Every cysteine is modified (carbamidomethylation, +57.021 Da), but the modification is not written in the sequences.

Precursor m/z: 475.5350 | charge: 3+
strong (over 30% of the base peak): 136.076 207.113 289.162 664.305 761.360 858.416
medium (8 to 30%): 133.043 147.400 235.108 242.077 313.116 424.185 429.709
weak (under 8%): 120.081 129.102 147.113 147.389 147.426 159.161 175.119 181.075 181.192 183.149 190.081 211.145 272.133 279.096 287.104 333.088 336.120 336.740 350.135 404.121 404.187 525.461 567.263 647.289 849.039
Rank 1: AYDGCPPPYDNR
Assignment confidence: near certain
Modifications: only the fixed ones; Precursor mass error: +0.4 ppm; Matched intensity: 78%
Fragment assignments: 664.305 [y5], 761.360 [y6], 136.076 [imm. Y], 207.113 [a2], 858.416 [y7], 289.162 [y2], 429.709 [y7^2], 133.043 [imm. C(cam)], 235.108 [b2], 333.088 [int(DGC)], 279.096 [int(YD)], 404.187 [y3], 272.133 [y2-NH3], 350.135 [b3], 175.119 [y1], 336.120 [int(YDG)]

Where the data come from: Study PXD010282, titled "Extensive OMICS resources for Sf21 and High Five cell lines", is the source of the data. The study's record names Spodoptera frugiperda and Trichoplusia ni. enzyme=trypsin. Multiply charged fragments may be listed at their singly charged m/z, since the data were charge-deconvoluted.